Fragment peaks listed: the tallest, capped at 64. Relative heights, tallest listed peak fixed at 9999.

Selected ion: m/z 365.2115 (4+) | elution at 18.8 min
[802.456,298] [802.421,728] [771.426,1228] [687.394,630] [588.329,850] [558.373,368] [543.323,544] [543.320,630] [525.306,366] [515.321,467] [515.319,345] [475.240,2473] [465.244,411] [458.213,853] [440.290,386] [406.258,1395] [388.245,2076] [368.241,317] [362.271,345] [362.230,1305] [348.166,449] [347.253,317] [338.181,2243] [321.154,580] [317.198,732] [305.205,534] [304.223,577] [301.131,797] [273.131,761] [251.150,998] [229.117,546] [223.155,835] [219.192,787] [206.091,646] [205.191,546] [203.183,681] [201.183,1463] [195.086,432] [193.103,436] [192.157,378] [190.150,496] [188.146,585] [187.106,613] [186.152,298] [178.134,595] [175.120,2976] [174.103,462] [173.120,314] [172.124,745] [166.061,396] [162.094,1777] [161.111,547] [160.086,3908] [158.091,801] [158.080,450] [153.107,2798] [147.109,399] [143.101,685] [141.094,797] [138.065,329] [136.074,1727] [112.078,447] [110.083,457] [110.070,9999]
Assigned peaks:
110.070  imm H
136.074  imm Y
158.091  y1-NH3
175.120  y1
223.155  int HI-CO
229.117  int ID
251.150  int HI
301.131  int HY
321.154  y2-NH3
338.181  y2
406.258  b1
458.213  y3-NH3
465.244  int HIDV
475.240  y3
515.321  a2
525.306  b2-H2O
543.320  b2
588.329  y4
687.394  y5
771.426  b4
802.421  y6
Proposed peptide: (itraq8)-THIDVIHYR
Confidence in the match: 90%
Modified residues: an iTRAQ 8-plex tag on the N-terminus
Elemental formula: C59[13C]7H104N19[15N]O17
Error: +5.2 ppm
Matched intensity: 50%
Backbone bonds with an ion: 8 of 8

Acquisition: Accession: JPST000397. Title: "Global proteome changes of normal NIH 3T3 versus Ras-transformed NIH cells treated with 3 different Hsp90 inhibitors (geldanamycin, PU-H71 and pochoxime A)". The sample under study is from Mus musculus. The peptides come from proteins digested with trypsin. Which instrument? TripleTOF 5600.